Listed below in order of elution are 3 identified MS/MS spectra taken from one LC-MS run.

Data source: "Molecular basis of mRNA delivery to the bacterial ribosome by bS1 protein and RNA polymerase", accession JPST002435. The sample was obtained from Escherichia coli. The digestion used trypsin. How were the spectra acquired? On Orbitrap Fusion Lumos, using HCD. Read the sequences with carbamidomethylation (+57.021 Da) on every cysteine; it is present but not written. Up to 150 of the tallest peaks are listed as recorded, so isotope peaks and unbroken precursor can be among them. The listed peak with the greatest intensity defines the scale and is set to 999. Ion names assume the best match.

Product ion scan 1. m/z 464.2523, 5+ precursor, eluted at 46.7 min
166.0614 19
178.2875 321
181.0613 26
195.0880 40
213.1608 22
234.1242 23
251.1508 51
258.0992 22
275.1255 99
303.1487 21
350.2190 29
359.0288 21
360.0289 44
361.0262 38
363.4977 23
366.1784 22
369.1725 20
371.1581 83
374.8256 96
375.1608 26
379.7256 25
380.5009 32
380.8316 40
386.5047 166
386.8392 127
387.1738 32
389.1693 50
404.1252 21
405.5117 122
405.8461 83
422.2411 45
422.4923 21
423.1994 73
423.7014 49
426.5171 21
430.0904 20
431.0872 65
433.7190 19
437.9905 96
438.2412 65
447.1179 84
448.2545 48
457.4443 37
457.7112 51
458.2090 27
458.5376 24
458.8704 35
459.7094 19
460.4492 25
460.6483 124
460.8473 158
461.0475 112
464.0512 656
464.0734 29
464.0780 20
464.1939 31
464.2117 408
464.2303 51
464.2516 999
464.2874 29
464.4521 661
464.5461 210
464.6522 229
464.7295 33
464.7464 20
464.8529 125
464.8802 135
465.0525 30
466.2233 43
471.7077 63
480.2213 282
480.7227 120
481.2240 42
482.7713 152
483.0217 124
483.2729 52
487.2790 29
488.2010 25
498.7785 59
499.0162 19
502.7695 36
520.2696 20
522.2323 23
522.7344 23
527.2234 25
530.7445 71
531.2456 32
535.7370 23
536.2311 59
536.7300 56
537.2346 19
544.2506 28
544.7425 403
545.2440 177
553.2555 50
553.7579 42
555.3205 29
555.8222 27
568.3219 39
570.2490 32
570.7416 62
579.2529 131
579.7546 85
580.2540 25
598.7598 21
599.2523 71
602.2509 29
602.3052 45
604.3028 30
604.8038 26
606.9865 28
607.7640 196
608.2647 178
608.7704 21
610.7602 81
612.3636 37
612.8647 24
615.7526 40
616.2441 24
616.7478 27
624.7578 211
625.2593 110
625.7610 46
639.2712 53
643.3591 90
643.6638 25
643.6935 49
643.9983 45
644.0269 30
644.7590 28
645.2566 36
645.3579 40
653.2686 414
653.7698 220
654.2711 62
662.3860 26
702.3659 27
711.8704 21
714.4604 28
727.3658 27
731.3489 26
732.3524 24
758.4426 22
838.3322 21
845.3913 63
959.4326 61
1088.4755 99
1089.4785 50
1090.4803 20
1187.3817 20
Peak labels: 645.3579 (y5) | 758.4426 (y6) | 379.7256 (y6(2+)) | 448.2545 (y7(2+)) | 498.7785 (y8(2+)) | 555.3205 (y9(2+)) | 662.3860 (y11(2+)) | 568.3219 (y14(3+)) | 643.3591 (y16(3+)) | 275.1255 (b2) | 389.1693 (b3) | 195.0880 (b3(2+)) | 727.3658 (b6) | 604.3028 (b10(2+)) | 520.2696 (b13(3+)) | 643.6638 (b16(3+)) | 371.1581 (b3-H2O) | 702.3659 (b12-H2O(2+)) | 460.4492 (parent-H2O(5+)) | 460.6483 (parent-NH3(5+)) | 464.0512 (parent(5+)) | 460.8473 (parent-NH3(5+)+i) | 461.0475 (parent-NH3(5+)+2i) | 555.8222 (y9(2+)+i) | 604.8038 (b10(2+)+i) | 643.6935 (y16(3+)+i) | 643.9983 (b16(3+)+i) | 644.0269 (y16(3+)+2i)
Match: HHNPQLHETLLTHLEQLQK via the M+1 peak [good, 90%]
Chemical formula: C102H162N32O30
Backbone bonds with an ion: 11 of 18
Taxon: Escherichia coli
Neutral mass: 2316.225 Da (M+1 peak)

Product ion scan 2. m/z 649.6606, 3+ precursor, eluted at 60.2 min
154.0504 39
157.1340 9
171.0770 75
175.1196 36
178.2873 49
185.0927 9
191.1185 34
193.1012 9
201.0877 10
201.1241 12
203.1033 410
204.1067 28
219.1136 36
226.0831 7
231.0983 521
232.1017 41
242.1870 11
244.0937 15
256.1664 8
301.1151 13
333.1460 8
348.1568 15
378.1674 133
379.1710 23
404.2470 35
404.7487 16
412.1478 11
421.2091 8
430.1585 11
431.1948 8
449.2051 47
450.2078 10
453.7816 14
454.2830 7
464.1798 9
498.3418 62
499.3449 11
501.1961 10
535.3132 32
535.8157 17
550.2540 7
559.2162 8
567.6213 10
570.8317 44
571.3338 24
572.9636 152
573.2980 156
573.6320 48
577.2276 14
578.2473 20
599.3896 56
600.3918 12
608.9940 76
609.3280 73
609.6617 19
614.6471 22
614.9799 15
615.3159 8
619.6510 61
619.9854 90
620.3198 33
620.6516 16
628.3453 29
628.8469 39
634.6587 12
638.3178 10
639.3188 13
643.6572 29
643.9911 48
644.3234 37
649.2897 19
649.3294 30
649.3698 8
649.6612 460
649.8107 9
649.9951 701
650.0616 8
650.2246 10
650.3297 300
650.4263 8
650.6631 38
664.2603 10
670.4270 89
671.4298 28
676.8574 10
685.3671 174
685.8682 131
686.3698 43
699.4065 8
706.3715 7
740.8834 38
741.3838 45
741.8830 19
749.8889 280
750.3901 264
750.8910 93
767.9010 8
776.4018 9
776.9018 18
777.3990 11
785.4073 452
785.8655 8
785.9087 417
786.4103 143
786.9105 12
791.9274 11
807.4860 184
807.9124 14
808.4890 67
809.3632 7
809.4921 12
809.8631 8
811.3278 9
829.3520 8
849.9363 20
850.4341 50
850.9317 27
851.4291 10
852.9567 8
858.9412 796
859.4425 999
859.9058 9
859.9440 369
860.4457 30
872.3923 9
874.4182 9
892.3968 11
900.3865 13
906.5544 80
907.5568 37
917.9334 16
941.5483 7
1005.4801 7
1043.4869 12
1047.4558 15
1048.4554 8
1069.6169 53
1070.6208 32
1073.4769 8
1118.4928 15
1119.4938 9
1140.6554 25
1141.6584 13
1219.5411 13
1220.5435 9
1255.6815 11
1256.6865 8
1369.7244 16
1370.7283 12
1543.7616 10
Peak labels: 175.1196 (y1) | 498.3418 (y4) | 599.3896 (y5) | 670.4270 (y6) | 807.4860 (y7) | 404.2470 (y7(2+)) | 906.5544 (y8) | 453.7816 (y8(2+)) | 1069.6169 (y9) | 535.3132 (y9(2+)) | 1140.6554 (y10) | 570.8317 (y10(2+)) | 1255.6815 (y11) | 628.3453 (y11(2+)) | 1369.7244 (y12) | 685.3671 (y12(2+)) | 749.8889 (y13(2+)) | 785.4073 (y14(2+)) | 858.9412 (y15(2+)) | 572.9636 (y15(3+)) | 620.6516 (y16(3+)) | 231.0983 (b2) | 378.1674 (b3) | 449.2051 (b4) | 578.2473 (b5) | 676.8574 (y12-NH3(2+)) | 740.8834 (y13-H2O(2+)) | 776.4018 (y14-H2O(2+)) | 849.9363 (y15-H2O(2+)) | 850.4341 (y15-NH3(2+)) | 431.1948 (b4-H2O) | 203.1033 (a2) | 421.2091 (a4) | 550.2540 (a5) | 643.6572 (parent-H2O(3+)) | 643.9911 (parent-NH3(3+)) | 649.6612 (parent(3+)) | 191.1185 (internal-FA-CO) | 201.0877 (internal-AE) | 219.1136 (internal-FA) | 226.0831 (internal-EN-H2O) | 244.0937 (internal-EN) | 301.1151 (internal-NDA) | 348.1568 (internal-FAE) | 430.1585 (internal-AEND) | 464.1798 (internal-NDAY) | 204.1067 (a2+i) | 232.1017 (b2+i) | 379.1710 (b3+i) | 404.7487 (y7(2+)+i) | 450.2078 (b4+i) | 454.2830 (y8(2+)+i) | 499.3449 (y4+i) | 535.8157 (y9(2+)+i) | 571.3338 (y10(2+)+i) | 573.2980 (y15(3+)+i) | 573.6320 (y15(3+)+2i) | 600.3918 (y5+i) | 628.8469 (y11(2+)+i) | 644.3234 (parent-NH3(3+)+i) | 649.9951 (parent(3+)+i) | 650.3297 (parent(3+)+2i) | 650.6631 (parent(3+)+3i) | 671.4298 (y6+i) | 685.8682 (y12(2+)+i) | 686.3698 (y12(2+)+2i) | 741.3838 (y13-H2O(2+)+i) | 741.8830 (y13-H2O(2+)+2i) | 750.3901 (y13(2+)+i) | 750.8910 (y13(2+)+2i) | 785.9087 (y14(2+)+i) | 786.4103 (y14(2+)+2i) | 786.9105 (y14(2+)+3i) | 808.4890 (y7+i) | 809.4921 (y7+2i) | 850.9317 (y15-NH3(2+)+i) | 851.4291 (y15-NH3(2+)+2i) | 859.4425 (y15(2+)+i) | 859.9440 (y15(2+)+2i) | 860.4457 (y15(2+)+3i) | 907.5568 (y8+i) | 1070.6208 (y9+i) | 1141.6584 (y10+i) | 1256.6865 (y11+i) | 1370.7283 (y12+i)
Match: SE(+14.02)FAENDAYVHATPLIR [good, 90%]
Chemical formula: C87H131N23O28
Mass error: +3.4 ppm
Backbone bonds with an ion: 14 of 16
Taxon: Escherichia coli
Neutral mass: 1945.960 Da

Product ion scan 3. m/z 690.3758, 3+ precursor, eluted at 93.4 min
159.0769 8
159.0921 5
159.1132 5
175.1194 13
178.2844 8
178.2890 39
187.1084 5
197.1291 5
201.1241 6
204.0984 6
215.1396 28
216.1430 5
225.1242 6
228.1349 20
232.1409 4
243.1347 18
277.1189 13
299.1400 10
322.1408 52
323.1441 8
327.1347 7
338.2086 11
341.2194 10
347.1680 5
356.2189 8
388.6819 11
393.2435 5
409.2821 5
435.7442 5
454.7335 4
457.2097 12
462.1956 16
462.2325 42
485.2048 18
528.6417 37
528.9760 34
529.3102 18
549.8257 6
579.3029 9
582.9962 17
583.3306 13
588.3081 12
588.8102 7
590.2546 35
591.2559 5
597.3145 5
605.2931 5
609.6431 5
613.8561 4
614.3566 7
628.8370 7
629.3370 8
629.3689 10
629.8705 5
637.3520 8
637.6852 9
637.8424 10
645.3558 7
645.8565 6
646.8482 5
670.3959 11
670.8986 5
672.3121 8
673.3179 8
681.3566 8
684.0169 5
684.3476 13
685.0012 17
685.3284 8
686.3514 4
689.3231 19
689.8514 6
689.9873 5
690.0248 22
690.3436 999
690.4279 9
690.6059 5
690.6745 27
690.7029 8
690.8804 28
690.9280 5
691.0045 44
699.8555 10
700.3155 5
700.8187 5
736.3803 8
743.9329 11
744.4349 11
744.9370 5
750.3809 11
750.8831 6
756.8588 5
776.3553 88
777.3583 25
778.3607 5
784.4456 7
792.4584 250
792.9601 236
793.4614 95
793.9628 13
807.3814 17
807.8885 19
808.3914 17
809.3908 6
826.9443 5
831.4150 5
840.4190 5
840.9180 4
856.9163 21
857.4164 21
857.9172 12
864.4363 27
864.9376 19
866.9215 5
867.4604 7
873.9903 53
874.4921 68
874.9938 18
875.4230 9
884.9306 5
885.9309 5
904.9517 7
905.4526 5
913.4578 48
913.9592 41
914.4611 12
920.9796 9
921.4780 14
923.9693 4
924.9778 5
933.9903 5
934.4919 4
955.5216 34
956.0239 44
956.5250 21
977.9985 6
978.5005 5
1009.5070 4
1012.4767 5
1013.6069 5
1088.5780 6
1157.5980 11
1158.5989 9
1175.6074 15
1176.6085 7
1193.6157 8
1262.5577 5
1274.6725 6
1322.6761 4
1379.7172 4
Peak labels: 175.1194 (y1) | 393.2435 (y6(2+)) | 549.8257 (y9(2+)) | 613.8561 (y10(2+)) | 670.3959 (y11(2+)) | 743.9329 (y12(2+)) | 792.4584 (y13(2+)) | 873.9903 (y14(2+)) | 582.9962 (y14(3+)) | 955.5216 (y15(2+)) | 637.3520 (y15(3+)) | 159.0769 (b2) | 322.1408 (b3) | 485.2048 (b4) | 457.2097 (a4) | 323.1441 (b3+i) | 583.3306 (y14(3+)+i) | 614.3566 (y10(2+)+i) | 637.6852 (y15(3+)+i) | 670.8986 (y11(2+)+i) | 744.4349 (y12(2+)+i) | 744.9370 (y12(2+)+2i) | 792.9601 (y13(2+)+i) | 793.4614 (y13(2+)+2i) | 793.9628 (y13(2+)+3i) | 874.4921 (y14(2+)+i) | 874.9938 (y14(2+)+2i) | 956.0239 (y15(2+)+i) | 956.5250 (y15(2+)+2i)
Match: SAYYPFLQELALPRPFR via the M+1 peak [firm, 99%]
Chemical formula: C100H146N24O24
Backbone bonds with an ion: 9 of 16
Taxon: Escherichia coli
Neutral mass: 2068.106 Da (M+1 peak)